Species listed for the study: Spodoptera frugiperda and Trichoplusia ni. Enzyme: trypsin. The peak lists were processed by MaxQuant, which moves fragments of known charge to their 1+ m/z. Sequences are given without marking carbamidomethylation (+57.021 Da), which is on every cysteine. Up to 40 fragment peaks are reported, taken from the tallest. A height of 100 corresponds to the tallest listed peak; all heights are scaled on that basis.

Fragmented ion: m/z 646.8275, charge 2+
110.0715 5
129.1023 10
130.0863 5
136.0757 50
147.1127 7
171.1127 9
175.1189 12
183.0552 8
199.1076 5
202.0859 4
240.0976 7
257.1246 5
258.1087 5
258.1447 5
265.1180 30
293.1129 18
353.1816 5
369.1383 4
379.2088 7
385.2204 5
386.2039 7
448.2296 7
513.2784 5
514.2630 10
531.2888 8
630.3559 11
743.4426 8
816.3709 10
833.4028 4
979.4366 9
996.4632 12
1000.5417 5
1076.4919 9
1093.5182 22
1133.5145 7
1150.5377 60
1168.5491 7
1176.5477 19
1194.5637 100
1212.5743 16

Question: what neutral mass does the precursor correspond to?
Taking the proton mass 1.00728 off the m/z and then multiplying by 2 gives 1291.640 Da.

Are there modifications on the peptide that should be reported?
None.

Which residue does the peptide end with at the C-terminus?
Lysine, symbol K.

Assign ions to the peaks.
147.1127 [y(1)+ +K] | 531.2888 [y(4)+ +QQQ] | 630.3559 [y(5)+ +V] | 743.4426 [y(6)+ +L] | 1000.5417 [y(8)+ +EQ] | 293.1129 [b(2)+ +YE] | 129.1023 [y(1)-H2O+] | 130.0863 [y(1)-NH3+] | 258.1447 [y(2)-NH3+] | 385.2204 [y(3)-H2O+] | 386.2039 [y(3)-NH3+] | 513.2784 [y(4)-H2O+] | 514.2630 [y(4)-NH3+] | 265.1180 [a(2)+] | 136.0757 [immonium Y]

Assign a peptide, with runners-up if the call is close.
YEEQLVQQQK - confident, 99%

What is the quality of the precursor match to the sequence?
The mass error is -0.3 ppm, as the calculated m/z is 646.8277.

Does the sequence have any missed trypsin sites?
Count: 0.